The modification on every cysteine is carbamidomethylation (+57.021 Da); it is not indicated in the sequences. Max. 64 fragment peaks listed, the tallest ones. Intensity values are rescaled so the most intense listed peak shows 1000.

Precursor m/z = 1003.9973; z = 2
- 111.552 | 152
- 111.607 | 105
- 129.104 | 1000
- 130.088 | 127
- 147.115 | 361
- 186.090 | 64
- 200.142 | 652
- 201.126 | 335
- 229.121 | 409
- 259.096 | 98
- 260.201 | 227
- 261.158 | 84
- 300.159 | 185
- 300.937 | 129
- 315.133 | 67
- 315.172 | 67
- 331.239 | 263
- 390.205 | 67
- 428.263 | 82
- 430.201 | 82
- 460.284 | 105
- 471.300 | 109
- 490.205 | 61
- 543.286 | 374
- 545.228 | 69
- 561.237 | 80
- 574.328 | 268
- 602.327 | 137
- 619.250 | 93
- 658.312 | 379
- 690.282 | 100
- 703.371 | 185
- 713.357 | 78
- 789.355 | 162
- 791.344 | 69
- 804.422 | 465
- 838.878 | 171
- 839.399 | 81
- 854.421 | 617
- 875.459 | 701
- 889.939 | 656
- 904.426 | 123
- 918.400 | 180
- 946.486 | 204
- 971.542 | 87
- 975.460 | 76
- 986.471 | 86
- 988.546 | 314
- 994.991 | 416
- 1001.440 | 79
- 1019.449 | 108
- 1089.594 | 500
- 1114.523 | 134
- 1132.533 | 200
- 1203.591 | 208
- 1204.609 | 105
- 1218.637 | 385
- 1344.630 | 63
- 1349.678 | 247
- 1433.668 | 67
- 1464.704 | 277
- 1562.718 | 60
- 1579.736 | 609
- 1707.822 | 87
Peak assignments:
y1-H2O	129.104
y8	875.459
y16²⁺	889.939
AK internal	200.142
y15²⁺	854.421
y14	1579.736
y10	1089.594
y7	804.422
prec-H2O²⁺	994.991
b2	229.121
y11	1218.637
b6	658.312
b5	543.286
y1	147.115
a2	201.126
y9	988.546
y13	1464.704
y5	574.328
y3	331.239
y12	1349.678
y2	260.201
y17²⁺	946.486
b10	1132.533
b3	300.159
y6	703.371
b8	918.400
b15²⁺	838.878
b7	789.355
b10-H2O	1114.523
y1-NH3	130.088
b9	1019.449
y4	460.284
y15	1707.822
AKDD internal	430.201
b9-H2O	1001.440
AKD internal	315.172
b13	1433.668
NEA internal	315.133
KDDM internal	490.205
y14-NH3	1562.718
Top hit: DIAKDDMETLATENEAIK
How sure: secure, 99%
Modifications: none | Theoretical neutral mass: 2005.9514 Da | Bonds covered: 17 of 17 | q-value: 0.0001 | From protein: Leucine--tRNA ligase (leuS, A0AAW9K734) | Location: 763-780 | Protein's organism: Carnobacterium maltaromaticum

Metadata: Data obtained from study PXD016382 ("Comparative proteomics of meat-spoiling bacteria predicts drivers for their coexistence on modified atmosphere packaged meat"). Sample conditions: material: bacterial cells; medium: meat simulation medium; time: exponential growth phase. Cleavage enzyme: trypsin. Setup: Q Exactive HF-X, HCD.